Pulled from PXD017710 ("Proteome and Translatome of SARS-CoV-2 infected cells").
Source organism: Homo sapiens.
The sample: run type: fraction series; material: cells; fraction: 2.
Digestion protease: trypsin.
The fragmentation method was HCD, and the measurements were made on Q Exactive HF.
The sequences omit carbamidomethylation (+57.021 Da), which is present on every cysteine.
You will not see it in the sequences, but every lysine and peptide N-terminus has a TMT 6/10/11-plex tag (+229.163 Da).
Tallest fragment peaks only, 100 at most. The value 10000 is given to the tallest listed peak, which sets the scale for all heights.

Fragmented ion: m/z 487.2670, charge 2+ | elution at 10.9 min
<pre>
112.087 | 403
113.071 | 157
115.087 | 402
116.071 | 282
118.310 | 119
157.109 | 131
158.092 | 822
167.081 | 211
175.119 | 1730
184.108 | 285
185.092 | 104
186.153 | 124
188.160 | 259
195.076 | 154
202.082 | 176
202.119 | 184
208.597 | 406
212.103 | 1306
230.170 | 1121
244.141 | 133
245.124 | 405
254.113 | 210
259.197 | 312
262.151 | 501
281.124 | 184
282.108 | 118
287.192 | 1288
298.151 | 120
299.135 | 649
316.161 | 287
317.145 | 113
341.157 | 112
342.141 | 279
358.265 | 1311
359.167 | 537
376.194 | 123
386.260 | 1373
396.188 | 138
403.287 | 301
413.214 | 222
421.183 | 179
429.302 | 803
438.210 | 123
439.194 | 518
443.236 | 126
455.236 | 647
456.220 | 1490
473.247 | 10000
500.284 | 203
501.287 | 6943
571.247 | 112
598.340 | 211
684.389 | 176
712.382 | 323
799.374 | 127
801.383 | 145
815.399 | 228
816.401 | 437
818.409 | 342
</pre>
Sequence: GVDPNSR
Conf.: 0.99
Runners-up: none found
PTMs: only the fixed ones; Elemental formula: C37[13C]4H69N12[15N]O14; Intensity explained: 81%; Protein's organism: Homo sapiens; Residues the ladder does not order: none
Explained peaks:
* 175.12 = y1
* 262.15 = y2
* 376.19 = y3
* 473.25 = y4
* 287.19 = b1
* 386.26 = b2
* 501.29 = b3
* 598.34 = b4
* 712.38 = b5
* 157.11 = y1-18
* 158.09 = y1-17
* 244.14 = y2-18
* 245.12 = y2-17
* 359.17 = y3-17
* 455.24 = y4-18
* 456.22 = y4-17
* 571.25 = y5-17
* 259.20 = a1
* 358.27 = a2
* 684.39 = a5
* 184.11 = int PN-28
* 202.08 = int NS
* 212.10 = int PN
* 281.12 = int PNS-18
* 299.14 = int PNS
* 112.09 = imm(R-17)
* 230.17 = intact tag